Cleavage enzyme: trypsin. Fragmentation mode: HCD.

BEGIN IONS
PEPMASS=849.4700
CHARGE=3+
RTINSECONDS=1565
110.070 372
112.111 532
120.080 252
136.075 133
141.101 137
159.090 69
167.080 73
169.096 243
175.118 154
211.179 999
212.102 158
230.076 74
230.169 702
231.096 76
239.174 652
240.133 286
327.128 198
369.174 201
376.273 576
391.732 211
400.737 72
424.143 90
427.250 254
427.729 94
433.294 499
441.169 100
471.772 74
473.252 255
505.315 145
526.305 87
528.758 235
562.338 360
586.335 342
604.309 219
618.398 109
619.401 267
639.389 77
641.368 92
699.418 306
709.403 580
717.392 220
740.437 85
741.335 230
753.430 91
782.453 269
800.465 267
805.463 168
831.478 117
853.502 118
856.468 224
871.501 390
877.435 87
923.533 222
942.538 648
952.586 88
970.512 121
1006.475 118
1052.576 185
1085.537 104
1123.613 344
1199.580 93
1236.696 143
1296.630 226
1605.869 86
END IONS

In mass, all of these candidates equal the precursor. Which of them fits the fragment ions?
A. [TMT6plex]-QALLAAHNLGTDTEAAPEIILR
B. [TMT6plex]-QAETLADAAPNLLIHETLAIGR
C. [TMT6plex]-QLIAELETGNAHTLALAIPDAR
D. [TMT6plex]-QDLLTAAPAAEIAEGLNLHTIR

The answer is [TMT6plex]-QDLLTAAPAAEIAEGLNLHTIR, option D.

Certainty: 0.99
Fragment annotation: imm. H at 110.070, y1 at 175.118, cleaved tag at 230.169, internal-AAP at 240.133, internal-PAAE at 369.174, b2 at 473.252, y4 at 526.305, b3 at 586.335, y5 at 639.389, b4 at 699.418, y6 at 753.430, b5-H2O at 782.453, b5 at 800.465, b6 at 871.501, y8 at 923.533, b7 at 942.538, y9 at 1052.576, y10 at 1123.613, y11 at 1236.696, b14-H2O at 1605.869